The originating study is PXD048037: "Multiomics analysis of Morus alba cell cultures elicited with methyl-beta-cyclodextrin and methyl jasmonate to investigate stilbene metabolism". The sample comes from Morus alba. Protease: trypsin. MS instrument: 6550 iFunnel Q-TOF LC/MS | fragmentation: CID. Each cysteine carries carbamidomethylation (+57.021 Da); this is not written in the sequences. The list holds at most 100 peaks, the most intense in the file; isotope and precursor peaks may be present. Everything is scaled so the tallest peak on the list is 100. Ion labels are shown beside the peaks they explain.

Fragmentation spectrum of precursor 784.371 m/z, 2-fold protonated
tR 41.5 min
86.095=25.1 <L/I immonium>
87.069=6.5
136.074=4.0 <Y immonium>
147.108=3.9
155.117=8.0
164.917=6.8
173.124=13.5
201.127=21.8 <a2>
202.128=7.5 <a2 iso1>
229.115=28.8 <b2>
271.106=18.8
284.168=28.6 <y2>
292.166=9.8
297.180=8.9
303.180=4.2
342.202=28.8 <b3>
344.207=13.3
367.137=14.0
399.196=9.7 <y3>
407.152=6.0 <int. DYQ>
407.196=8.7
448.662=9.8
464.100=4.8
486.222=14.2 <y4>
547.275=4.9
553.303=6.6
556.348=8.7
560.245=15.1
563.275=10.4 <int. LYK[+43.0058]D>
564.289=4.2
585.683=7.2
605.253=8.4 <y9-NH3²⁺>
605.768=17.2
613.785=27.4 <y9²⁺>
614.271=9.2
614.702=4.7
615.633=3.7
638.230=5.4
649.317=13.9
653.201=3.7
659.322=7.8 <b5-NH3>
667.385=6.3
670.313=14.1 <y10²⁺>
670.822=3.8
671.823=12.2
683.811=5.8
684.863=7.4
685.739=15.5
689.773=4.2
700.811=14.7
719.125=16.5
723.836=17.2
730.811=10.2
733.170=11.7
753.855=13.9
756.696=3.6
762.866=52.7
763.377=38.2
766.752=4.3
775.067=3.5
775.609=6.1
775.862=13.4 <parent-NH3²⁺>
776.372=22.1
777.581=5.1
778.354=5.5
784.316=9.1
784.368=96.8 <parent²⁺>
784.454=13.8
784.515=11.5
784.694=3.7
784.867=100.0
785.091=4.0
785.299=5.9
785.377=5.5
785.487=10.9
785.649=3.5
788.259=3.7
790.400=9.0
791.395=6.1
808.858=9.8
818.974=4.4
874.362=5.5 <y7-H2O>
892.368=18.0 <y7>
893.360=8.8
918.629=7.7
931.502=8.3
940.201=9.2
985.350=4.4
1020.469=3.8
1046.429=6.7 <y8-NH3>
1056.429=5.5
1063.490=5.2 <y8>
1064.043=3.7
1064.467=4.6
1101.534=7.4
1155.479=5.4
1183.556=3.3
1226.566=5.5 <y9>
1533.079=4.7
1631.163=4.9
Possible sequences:
#1 DLLYK[+43.0058]DYQSDHK (probable)
Calculated monoisotopic mass: 1566.7314 Da; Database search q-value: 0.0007; Source protein: Mitochondrial outer membrane protein porin of 34 kDa (L484_001516, W9QZM5); Position in protein: 17-28; Neutral mass: 1566.727 Da